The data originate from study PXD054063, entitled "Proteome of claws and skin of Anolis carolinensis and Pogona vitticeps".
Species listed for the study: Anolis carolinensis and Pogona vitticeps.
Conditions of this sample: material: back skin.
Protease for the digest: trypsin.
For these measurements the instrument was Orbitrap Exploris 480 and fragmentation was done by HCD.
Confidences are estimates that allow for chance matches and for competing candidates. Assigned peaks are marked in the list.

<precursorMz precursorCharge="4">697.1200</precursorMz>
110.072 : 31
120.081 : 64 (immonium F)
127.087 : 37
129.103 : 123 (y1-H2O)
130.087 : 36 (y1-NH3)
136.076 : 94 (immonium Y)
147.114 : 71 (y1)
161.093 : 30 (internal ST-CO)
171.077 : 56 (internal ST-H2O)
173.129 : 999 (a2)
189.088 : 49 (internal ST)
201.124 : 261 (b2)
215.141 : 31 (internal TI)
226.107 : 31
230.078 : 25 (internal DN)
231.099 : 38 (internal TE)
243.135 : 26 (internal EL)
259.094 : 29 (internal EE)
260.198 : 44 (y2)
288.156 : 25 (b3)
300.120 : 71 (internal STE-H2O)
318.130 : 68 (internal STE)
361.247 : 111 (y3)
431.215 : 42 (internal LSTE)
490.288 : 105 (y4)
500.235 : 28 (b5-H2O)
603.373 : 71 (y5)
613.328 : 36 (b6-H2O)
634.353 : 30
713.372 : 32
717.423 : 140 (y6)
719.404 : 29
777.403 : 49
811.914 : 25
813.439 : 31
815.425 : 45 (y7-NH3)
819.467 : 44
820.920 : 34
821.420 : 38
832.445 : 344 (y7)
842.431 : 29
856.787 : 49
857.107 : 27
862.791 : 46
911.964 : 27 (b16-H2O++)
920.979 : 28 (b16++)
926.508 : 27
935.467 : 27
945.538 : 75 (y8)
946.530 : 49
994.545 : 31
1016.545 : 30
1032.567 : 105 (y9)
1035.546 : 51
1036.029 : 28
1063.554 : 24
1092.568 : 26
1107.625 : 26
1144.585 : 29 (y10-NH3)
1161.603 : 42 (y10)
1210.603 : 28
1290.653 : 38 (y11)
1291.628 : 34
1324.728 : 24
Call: SLSTELFKLKNAYEESLDNLETIK
Reliability: 50%
Alternatives: SLSTELFKLKNAYEESLDNLETLK, 50%
The sequence fits with Ile and with Leu.
Measured neutral mass: 2784.451 Da